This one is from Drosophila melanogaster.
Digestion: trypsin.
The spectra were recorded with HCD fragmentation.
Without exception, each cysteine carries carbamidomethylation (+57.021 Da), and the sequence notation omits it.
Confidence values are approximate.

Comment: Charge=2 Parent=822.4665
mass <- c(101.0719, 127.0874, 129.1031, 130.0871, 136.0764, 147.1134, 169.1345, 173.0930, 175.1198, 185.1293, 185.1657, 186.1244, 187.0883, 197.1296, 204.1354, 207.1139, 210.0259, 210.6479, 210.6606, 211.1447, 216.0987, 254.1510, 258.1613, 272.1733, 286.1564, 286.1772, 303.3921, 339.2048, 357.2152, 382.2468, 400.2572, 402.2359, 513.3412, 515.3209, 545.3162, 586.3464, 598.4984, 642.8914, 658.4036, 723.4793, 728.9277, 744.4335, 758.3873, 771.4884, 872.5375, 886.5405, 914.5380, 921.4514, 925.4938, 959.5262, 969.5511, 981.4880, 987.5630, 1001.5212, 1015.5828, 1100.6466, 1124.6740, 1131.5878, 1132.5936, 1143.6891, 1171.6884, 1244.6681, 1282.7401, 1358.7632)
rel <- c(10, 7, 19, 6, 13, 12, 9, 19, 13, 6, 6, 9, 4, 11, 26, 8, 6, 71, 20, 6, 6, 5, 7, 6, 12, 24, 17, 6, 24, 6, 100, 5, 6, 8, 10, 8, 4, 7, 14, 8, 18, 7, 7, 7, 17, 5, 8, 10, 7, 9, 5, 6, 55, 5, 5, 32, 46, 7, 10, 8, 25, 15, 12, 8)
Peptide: VWSQKEYPLIPVGK
Probability correct: 0.99
Competing matches: none found
Mods: none
Precursor mass error: +6.2 ppm
Bond coverage: 9 of 13
Organism: Drosophila melanogaster
Labelled peaks: 101.0719 Q immonium, 129.1031 y1-H2O, 130.0871 y1-NH3, 136.0764 Y immonium, 147.1134 y1, 186.1244 y2-H2O, 204.1354 y2, 254.1510 int. PVG, 258.1613 a2, 286.1564 b2, 286.1772 y3-NH3, 382.2468 y4-H2O, 400.2572 y4, 513.3412 y5, 723.4793 y7, 758.3873 b6, 886.5405 y8, 921.4514 b7, 1015.5828 y9, 1131.5878 b9, 1143.6891 y10, 1244.6681 b10, 1358.7632 y12